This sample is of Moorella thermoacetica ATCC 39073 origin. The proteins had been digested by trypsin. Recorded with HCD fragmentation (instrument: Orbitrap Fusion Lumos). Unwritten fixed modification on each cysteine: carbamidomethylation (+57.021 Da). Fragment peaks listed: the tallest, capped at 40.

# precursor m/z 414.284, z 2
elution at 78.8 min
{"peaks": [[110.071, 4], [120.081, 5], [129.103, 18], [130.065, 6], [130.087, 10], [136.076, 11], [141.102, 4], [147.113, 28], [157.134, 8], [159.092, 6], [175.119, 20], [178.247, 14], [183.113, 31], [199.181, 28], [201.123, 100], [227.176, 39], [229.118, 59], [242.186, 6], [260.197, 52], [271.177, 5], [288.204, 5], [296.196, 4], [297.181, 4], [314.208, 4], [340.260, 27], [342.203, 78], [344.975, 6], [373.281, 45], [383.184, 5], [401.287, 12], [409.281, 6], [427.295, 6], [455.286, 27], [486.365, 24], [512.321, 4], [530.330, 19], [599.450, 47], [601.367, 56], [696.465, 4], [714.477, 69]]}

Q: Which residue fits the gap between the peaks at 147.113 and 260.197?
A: The gap is 113.084, which matches leucine or isoleucine (L/I), residue mass 113.084.

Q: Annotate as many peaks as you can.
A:
y1-18	129.103
y1-17	130.087
y1	147.113
int LI-28	199.181
a2	201.123
int LI	227.176
b2	229.118
y2-18	242.186
y2	260.197
a3	314.208
int LII	340.260
b3	342.203
y3	373.281
a4	427.295
b4	455.286
y4	486.365
y5	599.450
y6-18	696.465
y6	714.477

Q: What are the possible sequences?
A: LDLIILK
Confidence in the match: near certain